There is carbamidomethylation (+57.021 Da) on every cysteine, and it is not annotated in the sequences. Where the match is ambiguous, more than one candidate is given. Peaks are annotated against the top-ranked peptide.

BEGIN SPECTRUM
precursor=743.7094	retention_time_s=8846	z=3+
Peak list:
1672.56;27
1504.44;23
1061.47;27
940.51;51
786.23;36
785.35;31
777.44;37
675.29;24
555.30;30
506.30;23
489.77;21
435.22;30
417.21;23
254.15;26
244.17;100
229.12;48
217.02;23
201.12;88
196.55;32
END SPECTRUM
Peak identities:
- y2 +PK, 244.17
- y4 +YV, 506.30
- y7 +GTL, 777.44
- y8 +Y, 940.51
- b2 +DL, 229.12
- a2, 201.12
- internal LYGT, 435.22
- internal PLMNV, 555.30
Proposed peptides:
1) DLYPLMNVDDLYGTLYVPK - 90%
Modifications: none
Calculated monoisotopic mass: 2228.1075 Da
Mass error: -0.5 ppm
Explained intensity: 58%
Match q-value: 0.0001
Source protein: Sarcosine dehydrogenase, mitochondrial (SARDH, A0A671WXX2)
Location: 186-204
Organism: Sparus aurata
Precursor neutral mass: 2228.106 Da

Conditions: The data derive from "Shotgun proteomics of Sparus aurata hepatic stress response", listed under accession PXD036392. organism=Sparus aurata. Recorded for this sample: material: liver; trial: overcrowding; time: 54 days. The digestion used trypsin. Acquisition instrument: Q Exactive.